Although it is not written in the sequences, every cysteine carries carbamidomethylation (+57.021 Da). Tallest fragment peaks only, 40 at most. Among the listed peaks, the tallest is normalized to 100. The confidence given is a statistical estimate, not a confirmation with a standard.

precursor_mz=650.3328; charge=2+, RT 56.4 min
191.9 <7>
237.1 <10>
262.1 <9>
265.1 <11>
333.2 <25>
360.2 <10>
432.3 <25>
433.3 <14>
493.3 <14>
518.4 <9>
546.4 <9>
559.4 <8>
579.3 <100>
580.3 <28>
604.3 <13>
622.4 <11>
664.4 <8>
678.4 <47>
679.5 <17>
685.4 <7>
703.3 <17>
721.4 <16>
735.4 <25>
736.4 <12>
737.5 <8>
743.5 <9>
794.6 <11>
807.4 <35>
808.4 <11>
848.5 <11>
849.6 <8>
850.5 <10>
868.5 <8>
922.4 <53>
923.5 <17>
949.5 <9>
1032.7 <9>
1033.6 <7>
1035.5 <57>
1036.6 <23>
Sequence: YTLDEVFVASR
Assignment confidence: high
Runners-up: none
Formula: C59H90N14O19
Calculated monoisotopic mass: 1298.6507 Da
Share of listed intensity explained: 79%
Bond coverage: 8 of 10
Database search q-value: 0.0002
Protein match: Band 7 domain-containing protein (TCDM_03041, V5BQ22)
Taxon: Trypanosoma cruzi
Measured neutral mass: 1298.651 Da
Annotated peaks:
| m/z | ion |
|---|---|
| 237.1 | a2 |
| 262.1 | y2 |
| 265.1 | b2 |
| 333.2 | y3 |
| 360.2 | b3-H2O |
| 432.3 | y4 |
| 493.3 | b4 |
| 518.4 | y9^2+ |
| 579.3 | y5 |
| 580.3 | y5 isotope |
| 604.3 | b5-H2O |
| 622.4 | b5 |
| 678.4 | y6 |
| 679.5 | y6 isotope |
| 703.3 | b6-H2O |
| 721.4 | b6 |
| 807.4 | y7 |
| 808.4 | y7 isotope |
| 850.5 | b7-H2O |
| 868.5 | b7 |
| 922.4 | y8 |
| 923.5 | y8 isotope |
| 949.5 | b8-H2O |
| 1035.5 | y9 |
| 1036.6 | y9 isotope |

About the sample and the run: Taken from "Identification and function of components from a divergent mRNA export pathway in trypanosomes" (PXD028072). The biological source of the sample is Trypanosoma cruzi Dm28c. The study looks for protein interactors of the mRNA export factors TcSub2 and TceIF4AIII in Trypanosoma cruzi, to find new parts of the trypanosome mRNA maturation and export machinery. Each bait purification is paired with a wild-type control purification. Recorded for this sample: strain: Dm28c; genotype: wild type. The enzyme used for digestion was trypsin. Recorded on LTQ Orbitrap XL ETD. MS2 resolution: low (0.5 m/z tolerance).